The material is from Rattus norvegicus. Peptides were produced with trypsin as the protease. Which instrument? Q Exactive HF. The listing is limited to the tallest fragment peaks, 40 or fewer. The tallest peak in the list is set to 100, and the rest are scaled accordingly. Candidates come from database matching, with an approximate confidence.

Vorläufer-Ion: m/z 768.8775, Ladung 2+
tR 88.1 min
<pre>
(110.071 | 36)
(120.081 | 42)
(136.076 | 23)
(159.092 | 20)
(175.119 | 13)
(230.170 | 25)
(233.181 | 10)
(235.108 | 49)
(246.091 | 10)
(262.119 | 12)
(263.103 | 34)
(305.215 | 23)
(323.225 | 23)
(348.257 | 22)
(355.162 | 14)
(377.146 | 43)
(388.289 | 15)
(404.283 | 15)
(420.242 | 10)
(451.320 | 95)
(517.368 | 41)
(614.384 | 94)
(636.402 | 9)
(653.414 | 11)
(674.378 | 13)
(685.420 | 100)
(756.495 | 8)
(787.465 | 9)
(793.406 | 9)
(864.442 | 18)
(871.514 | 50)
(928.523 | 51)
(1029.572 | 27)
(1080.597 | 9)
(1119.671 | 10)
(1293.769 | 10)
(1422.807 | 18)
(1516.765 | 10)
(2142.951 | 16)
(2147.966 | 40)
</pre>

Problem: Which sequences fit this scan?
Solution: DFNMTGWAYK[+304.2071], probability 0.99

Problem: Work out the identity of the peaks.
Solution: {"Imm-F": 120.081, "Imm-Y": 136.076, "Imm-W": 159.092, "a2": 235.108, "internal NM": 246.091, "internal FN": 262.119, "b2": 263.103, "whole tag": 305.215, "b3": 377.146, "y1": 451.320, "y2": 614.384, "y3": 685.420, "y5": 928.523, "y6": 1029.572}